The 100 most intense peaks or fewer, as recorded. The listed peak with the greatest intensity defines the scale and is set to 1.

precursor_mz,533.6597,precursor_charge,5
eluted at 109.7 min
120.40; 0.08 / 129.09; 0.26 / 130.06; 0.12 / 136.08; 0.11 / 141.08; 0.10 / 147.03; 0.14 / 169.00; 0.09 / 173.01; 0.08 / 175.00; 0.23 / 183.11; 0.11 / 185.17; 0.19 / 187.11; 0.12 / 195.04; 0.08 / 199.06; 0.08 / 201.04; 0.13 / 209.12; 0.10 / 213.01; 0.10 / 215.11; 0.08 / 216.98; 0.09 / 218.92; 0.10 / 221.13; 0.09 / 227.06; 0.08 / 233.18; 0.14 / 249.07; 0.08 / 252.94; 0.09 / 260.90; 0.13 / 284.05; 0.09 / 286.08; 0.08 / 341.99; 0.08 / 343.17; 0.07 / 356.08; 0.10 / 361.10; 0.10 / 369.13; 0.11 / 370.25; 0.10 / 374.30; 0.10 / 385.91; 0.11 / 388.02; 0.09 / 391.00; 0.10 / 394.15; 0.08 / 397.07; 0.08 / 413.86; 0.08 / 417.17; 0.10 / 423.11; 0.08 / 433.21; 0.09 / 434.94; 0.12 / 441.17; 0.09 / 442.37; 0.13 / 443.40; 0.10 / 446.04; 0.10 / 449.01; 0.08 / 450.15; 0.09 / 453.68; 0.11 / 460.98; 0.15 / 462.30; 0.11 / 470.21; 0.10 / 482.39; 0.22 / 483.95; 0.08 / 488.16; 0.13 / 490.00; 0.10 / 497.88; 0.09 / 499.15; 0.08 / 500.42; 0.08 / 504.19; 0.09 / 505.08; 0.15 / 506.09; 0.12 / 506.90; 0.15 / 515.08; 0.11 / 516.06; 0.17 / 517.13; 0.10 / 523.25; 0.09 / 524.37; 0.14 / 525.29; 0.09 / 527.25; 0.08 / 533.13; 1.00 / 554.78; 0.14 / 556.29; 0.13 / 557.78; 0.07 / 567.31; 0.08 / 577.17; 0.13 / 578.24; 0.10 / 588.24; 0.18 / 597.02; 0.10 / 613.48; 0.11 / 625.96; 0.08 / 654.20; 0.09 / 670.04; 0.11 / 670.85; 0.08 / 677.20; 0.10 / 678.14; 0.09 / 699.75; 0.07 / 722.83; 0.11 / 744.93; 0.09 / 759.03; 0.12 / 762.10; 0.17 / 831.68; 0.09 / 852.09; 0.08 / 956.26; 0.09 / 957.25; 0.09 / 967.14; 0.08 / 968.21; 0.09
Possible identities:
1. M[Oxidation]LMGLDLLVFAHDHVGHGQSEGER (prob. 0.75)
2. MLM[Oxidation]GLDLLVFAHDHVGHGQSEGER (prob. 0.25)
Protein: Monoglyceride lipase (MGLL, Q99685) | Taxon: Homo sapiens
Peak identities (top candidate): y1 at 175.00, y3 at 361.10, y4 at 490.00, y5 at 577.17, y7 at 762.10, y9 at 956.26, y13^2 at 722.83, y15^2 at 831.68, b2 at 260.90, b4 at 449.01, b6 at 677.20, y2-H2O at 286.08, y12^2 or b18^3 at 654.20

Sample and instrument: The sample was prepared from Homo sapiens. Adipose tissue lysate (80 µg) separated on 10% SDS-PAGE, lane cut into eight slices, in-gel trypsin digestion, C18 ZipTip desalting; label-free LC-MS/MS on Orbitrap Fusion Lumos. Conditions of this sample: run type: fraction series; material: subcutaneous adipose tissue; fraction: gel slice 1. Proteins were subjected to digestion with trypsin. Mass spectrometer used: Orbitrap Fusion Lumos. Fragment tolerance: 0.5 m/z.